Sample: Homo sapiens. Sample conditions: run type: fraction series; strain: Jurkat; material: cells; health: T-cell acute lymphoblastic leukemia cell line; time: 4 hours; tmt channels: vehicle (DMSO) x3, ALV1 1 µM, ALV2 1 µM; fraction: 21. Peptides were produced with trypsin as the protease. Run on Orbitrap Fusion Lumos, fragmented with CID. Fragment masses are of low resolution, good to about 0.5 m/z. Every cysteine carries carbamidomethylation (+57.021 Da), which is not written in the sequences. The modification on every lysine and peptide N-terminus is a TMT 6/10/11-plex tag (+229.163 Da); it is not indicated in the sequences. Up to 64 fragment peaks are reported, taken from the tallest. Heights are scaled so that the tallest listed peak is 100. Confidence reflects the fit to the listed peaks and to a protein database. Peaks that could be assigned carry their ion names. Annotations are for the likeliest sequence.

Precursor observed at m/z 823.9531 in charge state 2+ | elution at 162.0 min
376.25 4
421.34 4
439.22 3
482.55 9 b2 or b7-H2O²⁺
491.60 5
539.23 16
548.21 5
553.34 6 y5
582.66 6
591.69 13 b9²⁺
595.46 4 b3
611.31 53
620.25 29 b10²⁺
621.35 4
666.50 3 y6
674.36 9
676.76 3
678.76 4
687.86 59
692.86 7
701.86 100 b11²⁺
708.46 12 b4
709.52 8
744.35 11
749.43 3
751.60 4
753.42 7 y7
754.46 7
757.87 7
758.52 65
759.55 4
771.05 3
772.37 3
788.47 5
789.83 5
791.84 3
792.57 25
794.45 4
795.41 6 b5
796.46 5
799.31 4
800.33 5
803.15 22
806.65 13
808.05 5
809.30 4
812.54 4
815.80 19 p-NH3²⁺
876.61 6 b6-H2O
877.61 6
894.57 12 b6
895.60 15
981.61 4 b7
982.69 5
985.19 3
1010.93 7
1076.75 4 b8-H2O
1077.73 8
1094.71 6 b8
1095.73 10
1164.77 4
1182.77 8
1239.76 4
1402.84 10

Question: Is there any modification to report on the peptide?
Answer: No, none to report.

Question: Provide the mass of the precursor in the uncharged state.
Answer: First m/z − 1.00728, then × 2: 1645.892 Da.

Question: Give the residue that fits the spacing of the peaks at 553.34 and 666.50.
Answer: The residue matching the gap of 113.16 is leucine or isoleucine (L/I), residue mass 113.08.

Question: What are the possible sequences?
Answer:
  DHLLSVSLSGYIN (confidence 0.99)